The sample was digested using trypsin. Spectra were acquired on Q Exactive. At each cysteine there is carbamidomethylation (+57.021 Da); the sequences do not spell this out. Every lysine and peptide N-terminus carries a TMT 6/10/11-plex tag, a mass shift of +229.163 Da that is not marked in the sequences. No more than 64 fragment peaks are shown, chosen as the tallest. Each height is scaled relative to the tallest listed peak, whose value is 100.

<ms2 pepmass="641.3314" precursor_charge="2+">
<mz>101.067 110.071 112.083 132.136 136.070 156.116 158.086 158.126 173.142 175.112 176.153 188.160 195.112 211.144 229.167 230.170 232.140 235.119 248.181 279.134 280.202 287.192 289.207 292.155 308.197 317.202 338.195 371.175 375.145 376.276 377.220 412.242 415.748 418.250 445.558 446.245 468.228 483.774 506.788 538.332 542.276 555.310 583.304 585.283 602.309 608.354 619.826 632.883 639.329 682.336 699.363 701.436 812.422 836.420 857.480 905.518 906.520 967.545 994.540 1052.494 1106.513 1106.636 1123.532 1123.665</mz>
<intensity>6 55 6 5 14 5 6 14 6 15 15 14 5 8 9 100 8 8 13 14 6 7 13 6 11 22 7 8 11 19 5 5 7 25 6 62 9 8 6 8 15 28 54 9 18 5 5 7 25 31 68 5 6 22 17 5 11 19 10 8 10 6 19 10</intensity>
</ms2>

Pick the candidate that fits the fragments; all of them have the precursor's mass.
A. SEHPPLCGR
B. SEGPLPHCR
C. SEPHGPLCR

The answer is A.

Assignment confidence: 99%
Identified fragments: 110.07 (imm H), 195.11 (PP internal), 211.14 (PL internal), 230.17 (cleaved tag), 232.14 (y2), 235.12 (HP internal), 289.21 (a1), 308.20 (PPL internal), 317.20 (b1), 371.18 (PLC internal), 375.15 (y3-NH3), 418.25 (a2), 446.25 (b2), 468.23 (PPLC internal), 555.31 (a3), 583.30 (b3), 585.28 (y5-NH3), 602.31 (y5), 682.34 (y6-NH3), 699.36 (y6), 836.42 (y7)